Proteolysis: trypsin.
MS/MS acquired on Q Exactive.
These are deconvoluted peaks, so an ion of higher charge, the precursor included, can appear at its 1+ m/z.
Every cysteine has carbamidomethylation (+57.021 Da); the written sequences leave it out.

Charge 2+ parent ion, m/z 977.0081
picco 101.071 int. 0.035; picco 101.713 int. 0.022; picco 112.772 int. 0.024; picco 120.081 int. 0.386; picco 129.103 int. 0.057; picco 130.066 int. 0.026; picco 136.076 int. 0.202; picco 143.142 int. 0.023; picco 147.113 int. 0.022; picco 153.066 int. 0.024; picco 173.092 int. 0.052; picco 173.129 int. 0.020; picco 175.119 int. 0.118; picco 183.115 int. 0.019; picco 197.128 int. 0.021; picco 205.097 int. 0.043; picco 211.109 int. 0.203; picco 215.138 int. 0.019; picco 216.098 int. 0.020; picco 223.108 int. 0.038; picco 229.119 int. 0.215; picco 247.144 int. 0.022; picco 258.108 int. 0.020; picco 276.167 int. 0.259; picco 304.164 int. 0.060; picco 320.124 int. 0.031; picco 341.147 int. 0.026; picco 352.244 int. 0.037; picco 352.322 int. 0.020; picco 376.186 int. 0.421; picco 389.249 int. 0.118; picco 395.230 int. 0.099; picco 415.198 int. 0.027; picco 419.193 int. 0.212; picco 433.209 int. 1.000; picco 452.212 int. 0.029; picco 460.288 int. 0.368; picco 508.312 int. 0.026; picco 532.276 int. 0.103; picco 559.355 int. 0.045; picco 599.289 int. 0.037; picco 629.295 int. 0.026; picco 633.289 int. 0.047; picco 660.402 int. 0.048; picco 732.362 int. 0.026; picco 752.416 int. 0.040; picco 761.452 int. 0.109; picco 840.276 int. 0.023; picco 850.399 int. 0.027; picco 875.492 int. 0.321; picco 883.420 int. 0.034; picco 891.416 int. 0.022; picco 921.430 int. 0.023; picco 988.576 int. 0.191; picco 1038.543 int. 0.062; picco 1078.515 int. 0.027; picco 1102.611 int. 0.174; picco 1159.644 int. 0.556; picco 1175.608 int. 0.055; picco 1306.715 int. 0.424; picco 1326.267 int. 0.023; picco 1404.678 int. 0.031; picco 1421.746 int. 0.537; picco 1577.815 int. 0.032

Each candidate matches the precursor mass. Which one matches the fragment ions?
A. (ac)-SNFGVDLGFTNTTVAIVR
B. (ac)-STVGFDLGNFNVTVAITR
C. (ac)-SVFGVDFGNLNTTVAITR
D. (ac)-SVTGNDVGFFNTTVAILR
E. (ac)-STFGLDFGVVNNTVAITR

Candidate C.

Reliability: 0.99
Labelled peaks: y1 175.119; y2 276.167; y3 389.249; y4 460.288; y5 559.355; y6 660.402; y7 761.452; y8 875.492; y9 988.576; y10 1102.611; y11 1159.644; y12 1306.715; y13 1421.746; y15 1577.815; b2 229.119; b3 376.186; b4 433.209; b5 532.276; b10 1078.515; b2-H2O 211.109; b4-H2O 415.198; b6-H2O 629.295; int IT-H2O 197.128; int FG 205.097; int IT 215.138; int NT 216.098; int VF 247.144; int VFG 304.164; int DFG 320.124; int FGVD 419.193; imm(F) 120.081